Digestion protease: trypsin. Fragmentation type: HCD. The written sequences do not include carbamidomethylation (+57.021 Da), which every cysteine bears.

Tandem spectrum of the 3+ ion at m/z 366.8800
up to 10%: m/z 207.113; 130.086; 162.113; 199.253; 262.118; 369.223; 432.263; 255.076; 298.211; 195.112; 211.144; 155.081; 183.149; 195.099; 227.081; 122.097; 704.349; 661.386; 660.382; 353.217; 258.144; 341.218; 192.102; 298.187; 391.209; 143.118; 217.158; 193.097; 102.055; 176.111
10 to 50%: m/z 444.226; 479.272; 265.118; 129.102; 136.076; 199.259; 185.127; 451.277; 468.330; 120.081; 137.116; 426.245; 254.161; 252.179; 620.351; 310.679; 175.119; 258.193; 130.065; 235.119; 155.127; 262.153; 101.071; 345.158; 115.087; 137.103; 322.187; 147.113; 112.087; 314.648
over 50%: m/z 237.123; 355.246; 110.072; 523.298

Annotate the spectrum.
101.071  Q immonium
112.087  R-NH3 immonium
175.119  y1
176.111  b3^2
254.161  b2
262.153  y5^2
310.679  y6^2
369.223  y3
426.245  y4
451.277  a4
479.272  b4
523.298  y5
620.351  y6

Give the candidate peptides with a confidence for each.
RPPQPPGPPR
Probability correct: 90%

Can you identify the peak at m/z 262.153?
Peak m/z 262.153 -> y5^2: the last 5 residues (PGPPR), charge 2+.

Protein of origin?
Monofunctional C1-tetrahydrofolate synthase, mitochondrial (MTHFD1L, Q6UB35), residues 14 to 23.

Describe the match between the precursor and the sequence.
Theoretical m/z 366.8771; mass error +8.0 ppm.